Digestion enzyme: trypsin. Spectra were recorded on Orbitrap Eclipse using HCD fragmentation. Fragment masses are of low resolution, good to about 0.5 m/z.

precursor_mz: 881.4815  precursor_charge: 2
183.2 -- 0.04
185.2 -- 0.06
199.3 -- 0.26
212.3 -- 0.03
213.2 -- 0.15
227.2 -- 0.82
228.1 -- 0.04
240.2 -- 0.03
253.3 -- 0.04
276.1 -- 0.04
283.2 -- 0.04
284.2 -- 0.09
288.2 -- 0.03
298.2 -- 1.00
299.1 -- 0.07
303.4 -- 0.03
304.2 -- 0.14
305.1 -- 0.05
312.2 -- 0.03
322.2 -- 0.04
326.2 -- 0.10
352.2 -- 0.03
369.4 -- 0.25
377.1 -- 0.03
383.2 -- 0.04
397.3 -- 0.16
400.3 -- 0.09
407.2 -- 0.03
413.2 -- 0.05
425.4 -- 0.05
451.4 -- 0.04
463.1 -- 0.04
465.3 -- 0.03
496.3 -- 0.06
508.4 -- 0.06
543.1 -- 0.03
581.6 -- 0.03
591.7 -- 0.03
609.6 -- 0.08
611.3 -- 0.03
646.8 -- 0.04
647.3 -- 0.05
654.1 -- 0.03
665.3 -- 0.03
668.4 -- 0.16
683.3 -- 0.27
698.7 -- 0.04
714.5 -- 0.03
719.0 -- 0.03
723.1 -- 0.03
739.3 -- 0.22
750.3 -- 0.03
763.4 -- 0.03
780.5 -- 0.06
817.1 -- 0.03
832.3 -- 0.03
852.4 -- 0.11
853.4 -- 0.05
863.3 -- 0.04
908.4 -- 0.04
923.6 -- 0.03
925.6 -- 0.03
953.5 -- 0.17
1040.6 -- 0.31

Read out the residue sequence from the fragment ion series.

Precursor neutral mass is 1760.948 Da (m/z 881.4815, charge state 2+).

y ions: C-terminus first, starting mass water plus a proton (19.018):
y2 288.2: +269.2 = a gap (could be L/I + R, in either order)
y3 451.4: +163.2 = Y
y4 508.4: +57.0 = G
y5 668.4: +160.0 = C(+57.02)
y6 739.3: +70.9 = A
y7 852.4: +113.1 = L/I
y8 953.5: +101.1 = T
y9 1040.6: +87.1 = S
Last y ion to whole peptide (MH+): 721.4 = a gap that this step does not resolve

b-ion ladder, read starting at the N-terminus, from a single proton (1.007):
b2 227.2: +226.2 = a gap (could be E + P, or L/I + L/I, in either order)
b3 298.2: +71.0 = A
b4 397.3: +99.1 = V
b6 609.6: +212.3 = a gap (could be D + P, or L/I + V, in either order)

Between the cleavages of b 609.6 and y 1040.6, by the precursor mass: 112.8 = L/I

That gives <gap 226.2>AV<gap 212.3>LSTLAC(+57.02)GY<gap 269.2>; these steps do not settle the rest. Each L may be isoleucine.

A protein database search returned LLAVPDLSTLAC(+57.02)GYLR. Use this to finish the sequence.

- LL: calculated 226.168, observed 226.2
- PD: calculated 212.080, observed 212.3
- LR: calculated 269.185, observed 269.2
Peptide mass: 1760.949 Da (calculated).

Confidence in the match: 0.99
What each peak is: 199.3 = a2, 227.2 = b2, 288.2 = y2, 298.2 = b3, 369.4 = a4, 397.3 = b4, 451.4 = y3, 508.4 = y4, 609.6 = b6, 668.4 = y5, 683.3 = y12 2+, 739.3 = y6, 852.4 = y7, 853.4 = y7 M+1, 953.5 = y8, 1040.6 = y9